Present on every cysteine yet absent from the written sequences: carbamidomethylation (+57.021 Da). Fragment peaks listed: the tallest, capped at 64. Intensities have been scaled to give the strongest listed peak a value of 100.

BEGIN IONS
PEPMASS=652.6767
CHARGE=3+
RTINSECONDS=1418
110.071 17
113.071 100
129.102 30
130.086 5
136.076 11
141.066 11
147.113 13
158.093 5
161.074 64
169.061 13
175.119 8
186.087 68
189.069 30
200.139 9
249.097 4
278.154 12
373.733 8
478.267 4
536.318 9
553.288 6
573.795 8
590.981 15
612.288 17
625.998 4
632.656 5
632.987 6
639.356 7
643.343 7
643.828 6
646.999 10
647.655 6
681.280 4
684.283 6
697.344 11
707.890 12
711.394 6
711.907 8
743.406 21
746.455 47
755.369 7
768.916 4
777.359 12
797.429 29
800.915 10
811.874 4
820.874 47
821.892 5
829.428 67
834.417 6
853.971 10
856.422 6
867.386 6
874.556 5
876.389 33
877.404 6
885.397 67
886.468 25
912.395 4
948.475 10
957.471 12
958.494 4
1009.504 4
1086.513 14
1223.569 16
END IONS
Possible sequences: {"ANIGDAHAM[Oxidation]GQKPITFLR": 0.99}
Mods: oxidation on M9 | Theoretical neutral mass: 1955.0047 Da | Error: +1.8 ppm | Intensity explained: 34% | Backbone bonds with an ion: 10 of 17
Peak assignments: imm H = 110.071, a2 = 158.093, b2-NH3 = 169.061, y1 = 175.119, b2 = 186.087, y6 2+ = 373.733, y4 = 536.318, y15 3+ = 553.288, y16 3+ = 590.981, y11 2+ = 639.356, p-NH3 3+ = 646.999, y12 2+ = 707.890, y13 2+ = 743.406, y6 = 746.455, y14-CH4SO 2+ = 768.916, y15-CH4SO 2+ = 797.429, y14 2+ = 800.915, y15 2+ = 829.428, y7 = 874.556

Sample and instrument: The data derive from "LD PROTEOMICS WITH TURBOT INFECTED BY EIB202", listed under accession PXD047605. The sample under study is from Scophthalmus maximus. Sample details: material: liver lipid droplets; time: 48 hours post-injection; treatment: PBS injection (control). Digestion of the proteins employed trypsin. Peptides were fragmented with HCD and the spectra were recorded on Q Exactive HF.